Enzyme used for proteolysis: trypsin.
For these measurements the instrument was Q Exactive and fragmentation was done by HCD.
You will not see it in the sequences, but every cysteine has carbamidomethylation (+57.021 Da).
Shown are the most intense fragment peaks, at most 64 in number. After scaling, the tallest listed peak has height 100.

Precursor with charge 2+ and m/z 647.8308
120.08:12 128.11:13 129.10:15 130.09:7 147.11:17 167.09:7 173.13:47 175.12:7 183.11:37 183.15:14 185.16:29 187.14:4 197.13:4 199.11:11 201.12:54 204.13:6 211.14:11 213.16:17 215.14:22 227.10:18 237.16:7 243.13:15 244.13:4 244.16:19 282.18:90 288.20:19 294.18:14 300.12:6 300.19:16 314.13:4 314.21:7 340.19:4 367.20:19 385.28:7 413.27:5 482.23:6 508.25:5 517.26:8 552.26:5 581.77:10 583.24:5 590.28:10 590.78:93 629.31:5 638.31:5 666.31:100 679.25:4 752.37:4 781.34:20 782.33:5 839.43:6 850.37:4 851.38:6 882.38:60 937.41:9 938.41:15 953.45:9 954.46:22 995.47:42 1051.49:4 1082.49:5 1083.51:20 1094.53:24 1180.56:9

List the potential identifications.
VTVITDPSDYGK (confidence 99%)

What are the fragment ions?
129.10 y1-H2O, 130.09 y1-NH3, 147.11 y1, 173.13 a2, 183.11 b2-H2O, 185.16 internal-VI-CO, 187.14 internal-IT-CO, 197.13 internal-IT-H2O, 201.12 b2, 204.13 y2, 213.16 internal-VI, 215.14 internal-IT, 282.18 b3-H2O, 300.12 internal-DPS, 300.19 b3, 314.13 internal-TDP, 314.21 internal-TVI, 367.20 y3, 385.28 a4, 413.27 b4, 482.23 y4, 666.31 y6, 781.34 y7, 882.38 y8, 995.47 y9, 1094.53 y10

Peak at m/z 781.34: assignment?
m/z 781.34 is labelled y7, which refers to the last 7 residues (DPSDYGK), charge 1+.

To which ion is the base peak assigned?
The ion at m/z 666.31 is y6, corresponding to the last 6 residues (PSDYGK), charge 1+.